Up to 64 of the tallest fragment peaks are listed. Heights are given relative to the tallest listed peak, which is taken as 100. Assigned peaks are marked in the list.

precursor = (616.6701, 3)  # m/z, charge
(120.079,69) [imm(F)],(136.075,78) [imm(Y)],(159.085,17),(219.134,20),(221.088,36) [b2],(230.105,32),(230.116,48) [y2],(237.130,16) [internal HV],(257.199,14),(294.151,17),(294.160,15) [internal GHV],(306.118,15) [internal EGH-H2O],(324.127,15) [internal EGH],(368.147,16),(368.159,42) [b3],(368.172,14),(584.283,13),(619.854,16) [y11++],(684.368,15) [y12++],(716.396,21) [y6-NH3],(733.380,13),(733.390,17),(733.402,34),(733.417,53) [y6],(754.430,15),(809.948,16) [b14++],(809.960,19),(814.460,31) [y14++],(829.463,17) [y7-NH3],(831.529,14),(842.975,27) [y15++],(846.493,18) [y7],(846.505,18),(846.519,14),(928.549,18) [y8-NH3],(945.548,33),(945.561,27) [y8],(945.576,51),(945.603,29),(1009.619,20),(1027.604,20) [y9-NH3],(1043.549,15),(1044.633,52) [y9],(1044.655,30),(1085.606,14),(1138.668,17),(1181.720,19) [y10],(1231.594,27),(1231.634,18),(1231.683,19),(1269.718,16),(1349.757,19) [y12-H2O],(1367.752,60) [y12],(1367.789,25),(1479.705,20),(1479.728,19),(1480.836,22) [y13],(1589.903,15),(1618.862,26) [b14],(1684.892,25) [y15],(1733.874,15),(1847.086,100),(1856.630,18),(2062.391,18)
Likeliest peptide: YGFIEGHVVIPRIHPN
Match probability: 0.99
Modified residues: none; Chemical formula: C87H130N24O21; Theoretical neutral mass: 1846.9842 Da; Matched intensity: 51%; Residues whose order the peaks leave open: P11-H14, P15-N16

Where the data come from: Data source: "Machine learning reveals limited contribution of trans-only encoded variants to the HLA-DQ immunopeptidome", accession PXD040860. The sample is from Homo sapiens. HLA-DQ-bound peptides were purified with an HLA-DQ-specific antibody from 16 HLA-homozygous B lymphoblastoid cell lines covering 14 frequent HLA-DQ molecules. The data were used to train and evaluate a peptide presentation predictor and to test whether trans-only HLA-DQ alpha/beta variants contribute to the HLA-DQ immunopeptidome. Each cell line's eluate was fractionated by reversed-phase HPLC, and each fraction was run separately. The sample: run type: fraction series; strain: IHW09060; material: HLA-homozygous B lymphoblastoid cells; medium: RPMI with 15% fetal bovine serum and sodium pyruvate; extract: HLA-DQ-bound peptides (SPVL3 antibody affinity eluate); fraction: RP-HPLC fraction 22. Enzyme: none (no digestion step). Acquisition instrument: TripleTOF 5600.